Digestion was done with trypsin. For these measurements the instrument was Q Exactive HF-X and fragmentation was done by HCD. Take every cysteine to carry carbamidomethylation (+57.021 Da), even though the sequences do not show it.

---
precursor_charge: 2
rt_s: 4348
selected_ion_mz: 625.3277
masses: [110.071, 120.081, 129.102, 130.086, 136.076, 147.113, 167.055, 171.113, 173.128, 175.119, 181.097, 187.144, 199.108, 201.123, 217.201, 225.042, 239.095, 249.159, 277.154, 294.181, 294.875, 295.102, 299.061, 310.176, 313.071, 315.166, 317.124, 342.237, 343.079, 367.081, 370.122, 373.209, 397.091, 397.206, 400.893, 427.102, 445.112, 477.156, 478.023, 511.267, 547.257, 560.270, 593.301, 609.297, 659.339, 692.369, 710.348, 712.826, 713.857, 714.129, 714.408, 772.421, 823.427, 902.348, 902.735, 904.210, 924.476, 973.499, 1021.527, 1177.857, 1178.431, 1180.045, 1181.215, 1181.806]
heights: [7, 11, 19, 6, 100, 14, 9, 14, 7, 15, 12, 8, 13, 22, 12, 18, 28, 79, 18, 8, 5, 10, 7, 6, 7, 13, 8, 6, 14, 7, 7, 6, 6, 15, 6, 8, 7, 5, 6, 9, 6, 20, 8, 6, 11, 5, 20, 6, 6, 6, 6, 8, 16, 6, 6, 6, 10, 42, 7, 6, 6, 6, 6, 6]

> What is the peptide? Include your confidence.
YLSNLVYSYK
Reliability: 0.99

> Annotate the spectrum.
129.102 = y1-H2O; 130.086 = y1-NH3; 136.076 = Imm-Y; 147.113 = y1; 249.159 = a2; 277.154 = b2; 310.176 = y2; 315.166 = internal LSN; 397.206 = y3; 560.270 = y4; 659.339 = y5; 772.421 = y6; 973.499 = y8

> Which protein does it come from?
Proteasome subunit beta (A0A0F7SRC5), residues 145 to 154.

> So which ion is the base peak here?
mz=136.076; ion=Imm-Y; description=the immonium ion of tyrosine